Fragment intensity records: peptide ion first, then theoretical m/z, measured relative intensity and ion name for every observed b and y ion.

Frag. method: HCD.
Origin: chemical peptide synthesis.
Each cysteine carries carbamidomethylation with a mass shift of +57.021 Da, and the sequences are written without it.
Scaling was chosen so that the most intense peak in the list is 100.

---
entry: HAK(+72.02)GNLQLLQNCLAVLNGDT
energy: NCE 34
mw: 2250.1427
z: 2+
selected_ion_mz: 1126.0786
mz_values: [209.1033, 409.2194, 519.2409, 580.2838, 645.3517, 693.3679, 821.4265, 934.5105, 1047.5946, 1175.6531]
intensity_values: [19.3, 20.0, 27.2, 23.3, 24.8, 42.7, 67.3, 94.6, 100.0, 63.2]
label: ["b(2)", "b(3)", "y(5)", "b(5)", "b(11) 2+", "b(6)", "b(7)", "b(8)", "b(9)", "b(10)"]

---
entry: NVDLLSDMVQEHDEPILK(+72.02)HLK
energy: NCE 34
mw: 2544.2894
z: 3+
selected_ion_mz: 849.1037
mz_values: [147.1128, 214.1186, 260.1969, 329.1456, 397.2558, 442.2296, 710.4559, 920.5928, 995.9988, 1052.5408, 1115.5402, 1166.5963, 1301.7212, 1430.7638]
intensity_values: [34.3, 53.8, 15.1, 100.0, 14.4, 11.5, 9.3, 7.6, 26.5, 14.4, 30.9, 13.0, 14.7, 11.4]
label: ["y(1)", "b(2)", "y(2)", "b(3)", "y(3)", "b(4)", "y(5)", "y(7)", "y(16) 2+", "y(17) 2+", "b(10)", "y(19) 2+", "y(10)", "y(11)"]

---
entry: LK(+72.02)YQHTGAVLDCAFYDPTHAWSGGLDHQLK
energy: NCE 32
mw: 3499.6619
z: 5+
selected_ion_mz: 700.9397
mz_values: [147.1128, 214.1186, 260.1969, 263.1608, 314.2074, 320.6743, 371.6978, 377.2163, 388.2554, 395.2205, 405.7271, 422.2216, 433.5628, 450.7323, 477.2708, 483.9126, 486.2509, 516.2635, 525.3143, 535.7851, 554.6059, 592.3271, 605.3293, 608.9603, 640.3413, 649.8406, 657.9831, 674.8415, 725.3653, 742.3882, 773.8917, 810.4468, 831.4052, 867.4683, 900.4574, 912.9368, 920.4343, 954.5003, 971.4945, 977.9538, 986.4710, 1021.9896, 1070.5629, 1140.5796, 1183.6470, 1211.6167, 1298.6740, 1348.6757, 1661.8031]
intensity_values: [19.3, 3.2, 16.9, 2.9, 87.4, 0.8, 17.6, 4.9, 12.3, 53.1, 0.8, 0.8, 6.3, 25.2, 53.4, 8.1, 100.0, 21.9, 52.3, 43.0, 11.9, 39.2, 19.5, 1.0, 16.9, 55.0, 17.1, 11.6, 18.1, 22.3, 88.8, 9.1, 80.6, 38.5, 7.8, 54.5, 1.3, 53.7, 29.9, 1.8, 78.6, 16.1, 19.5, 61.2, 78.1, 12.5, 6.6, 6.2, 1.4]
label: ["y(1)", "y(5) 3+", "y(2)", "y(4) 2+", "b(2)", "y(5) 2+", "b(5) 2+", "y(6) 2+", "y(3)", "b(10) 3+", "y(7) 2+", "b(6) 2+", "b(11) 3+", "b(7) 2+", "b(3)", "y(13) 3+", "b(8) 2+", "y(14) 3+", "y(4)", "b(9) 2+", "y(15) 3+", "b(10) 2+", "b(4)", "y(16) 3+", "y(5)", "b(11) 2+", "y(17) 3+", "y(12) 2+", "y(13) 2+", "b(5)", "y(14) 2+", "y(7)", "y(15) 2+", "y(8)", "b(7)", "y(16) 2+", "y(25) 3+", "y(9)", "b(8)", "b(16) 2+", "y(17) 2+", "y(18) 2+", "b(9)", "y(10)", "b(10)", "y(11)", "b(11)", "y(12)", "y(15)"]

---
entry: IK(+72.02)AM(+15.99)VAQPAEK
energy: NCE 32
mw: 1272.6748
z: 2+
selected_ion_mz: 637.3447
mz_values: [147.1128, 276.1554, 314.2074, 347.1925, 385.2445, 444.2453, 532.2800, 572.3038, 580.8026, 643.3409, 702.3855, 742.4094, 830.4440, 889.4448, 960.4819, 998.5339, 1127.5765, 1160.5980]
intensity_values: [100.0, 34.9, 68.0, 11.2, 30.2, 89.2, 7.2, 22.9, 22.1, 27.1, 6.4, 16.7, 7.1, 15.4, 50.7, 1.5, 7.1, 5.4]
label: ["y(1)", "y(2)", "b(2)", "y(3)", "b(3)", "y(4)", "b(4)", "y(5)", "y(10) 2+", "y(6)", "b(6)", "y(7)", "b(7)", "y(8)", "y(9)", "b(9)", "b(10)", "y(10)"]

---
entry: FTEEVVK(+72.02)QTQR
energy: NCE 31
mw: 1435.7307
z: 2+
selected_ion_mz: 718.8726
mz_values: [175.1190, 249.1234, 303.1775, 366.7036, 378.1660, 404.2252, 416.2378, 465.7720, 507.2086, 530.2933, 532.2838, 594.8146, 606.2770, 645.3384, 705.3454, 732.3999, 831.4683, 905.4615, 930.5367, 1059.5793, 1188.6219, 1262.6263, 1289.6696]
intensity_values: [25.3, 33.1, 17.9, 4.1, 13.8, 26.5, 4.1, 1.4, 23.5, 2.2, 50.3, 0.4, 13.1, 0.3, 3.8, 83.3, 100.0, 1.3, 51.9, 37.1, 33.4, 0.1, 6.3]
label: ["y(1)", "b(2)", "y(2)", "y(5) 2+", "b(3)", "y(3)", "y(6) 2+", "y(7) 2+", "b(4)", "y(8) 2+", "y(4)", "y(9) 2+", "b(5)", "y(10) 2+", "b(6)", "y(5)", "y(6)", "b(7)", "y(7)", "y(8)", "y(9)", "b(10)", "y(10)"]

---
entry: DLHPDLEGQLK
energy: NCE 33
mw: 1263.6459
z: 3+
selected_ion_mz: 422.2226
mz_values: [147.1128, 229.1183, 260.1969, 289.6321, 366.1772, 388.2554, 445.2769, 450.2453, 463.2299, 574.3195, 575.3168, 578.2569, 687.4036, 691.3409, 802.4305, 899.4833]
intensity_values: [39.2, 2.5, 51.7, 2.9, 100.0, 4.4, 77.7, 1.9, 12.1, 34.4, 5.9, 84.1, 4.2, 20.2, 3.9, 6.6]
label: ["y(1)", "b(2)", "y(2)", "b(5) 2+", "b(3)", "y(3)", "y(4)", "y(8) 2+", "b(4)", "y(5)", "y(10) 2+", "b(5)", "y(6)", "b(6)", "y(7)", "y(8)"]

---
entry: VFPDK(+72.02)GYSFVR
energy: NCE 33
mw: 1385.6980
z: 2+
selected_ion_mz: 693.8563
mz_values: [175.1190, 247.1441, 274.1874, 421.2558, 459.2238, 464.7480, 508.2878, 522.2615, 570.7878, 644.3220, 671.3511, 728.3726, 928.4887, 1043.5156, 1140.5684, 1287.6368]
intensity_values: [27.0, 9.6, 3.8, 5.2, 0.9, 5.5, 15.4, 1.8, 93.8, 10.6, 11.2, 56.2, 58.7, 58.5, 100.0, 1.3]
label: ["y(1)", "b(2)", "y(2)", "y(3)", "b(4)", "y(7) 2+", "y(4)", "y(8) 2+", "y(9) 2+", "y(10) 2+", "y(5)", "y(6)", "y(7)", "y(8)", "y(9)", "y(10)"]

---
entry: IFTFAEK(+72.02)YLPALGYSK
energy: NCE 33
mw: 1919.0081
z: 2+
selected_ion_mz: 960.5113
mz_values: [147.1128, 234.1448, 261.1598, 362.2074, 397.2082, 454.2296, 509.2758, 567.3137, 580.3130, 638.3508, 677.3581, 709.3555, 735.4036, 762.4109, 848.4876, 909.4716, 1011.5510, 1072.5350, 1185.6190, 1211.6670, 1340.7096, 1411.7467, 1558.8152, 1659.8628]
intensity_values: [3.3, 11.6, 22.3, 14.1, 7.6, 26.5, 0.8, 19.0, 1.6, 4.8, 2.2, 1.8, 100.0, 1.0, 26.2, 2.1, 26.8, 1.4, 0.4, 13.4, 11.7, 10.0, 3.4, 1.9]
label: ["y(1)", "y(2)", "b(2)", "b(3)", "y(3)", "y(4)", "b(4)", "y(5)", "b(5)", "y(6)", "b(11) 2+", "b(6)", "y(7)", "b(13) 2+", "y(8)", "b(7)", "y(9)", "b(8)", "b(9)", "y(10)", "y(11)", "y(12)", "y(13)", "y(14)"]